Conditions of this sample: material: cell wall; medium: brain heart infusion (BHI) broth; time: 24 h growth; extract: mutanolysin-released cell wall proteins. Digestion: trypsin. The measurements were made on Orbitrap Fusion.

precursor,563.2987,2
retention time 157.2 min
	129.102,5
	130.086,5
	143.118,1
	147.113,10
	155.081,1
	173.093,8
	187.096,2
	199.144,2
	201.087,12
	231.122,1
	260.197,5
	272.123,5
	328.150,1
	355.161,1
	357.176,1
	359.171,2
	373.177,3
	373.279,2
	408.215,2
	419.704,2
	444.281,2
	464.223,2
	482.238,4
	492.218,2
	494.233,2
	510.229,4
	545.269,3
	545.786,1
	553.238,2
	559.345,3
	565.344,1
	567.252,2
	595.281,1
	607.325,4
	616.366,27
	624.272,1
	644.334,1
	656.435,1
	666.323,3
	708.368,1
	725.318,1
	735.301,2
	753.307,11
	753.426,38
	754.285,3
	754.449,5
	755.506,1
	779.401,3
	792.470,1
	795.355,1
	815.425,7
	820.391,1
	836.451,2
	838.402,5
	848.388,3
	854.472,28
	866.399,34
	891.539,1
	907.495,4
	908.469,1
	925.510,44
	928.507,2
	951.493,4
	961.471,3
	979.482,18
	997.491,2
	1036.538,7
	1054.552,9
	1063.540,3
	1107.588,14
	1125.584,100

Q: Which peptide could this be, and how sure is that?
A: AEATHGGELLK
Reliability: confident

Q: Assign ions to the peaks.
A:
1125.58 → prec
925.51 → y(9)
753.43 → y(7)
866.40 → b(9)
854.47 → y(8)
616.37 → y(6)
979.48 → b(10)
201.09 → b(2)
147.11 → y(1)
1054.55 → y(10)
173.09 → a(2)
1036.54 → y(10)-18
260.20 → y(2)
129.10 → y(1)-18
130.09 → y(1)-17
838.40 → a(9)
272.12 → b(3)
510.23 → b(5)
907.50 → y(9)-18
482.24 → a(5)
951.49 → a(10)
559.35 → y(5)
848.39 → b(9)-18
961.47 → b(10)-18
373.28 → y(3)
567.25 → b(6)
492.22 → b(5)-18
735.30 → b(8)-18
624.27 → b(7)
357.18 → internal GGEL
355.16 → b(4)-18

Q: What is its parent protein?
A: 2,3-bisphosphoglycerate-dependent phosphoglycerate mutase (gpmA, A0A6N2RGM7), residues 35 to 45.

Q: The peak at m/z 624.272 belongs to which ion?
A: mz=624.272; ion=b(7); description=the first 7 residues (AEATHGG), charge 1+

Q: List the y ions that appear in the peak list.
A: y1, y2, y3, y5, y6, y7, y8, y9 and y10.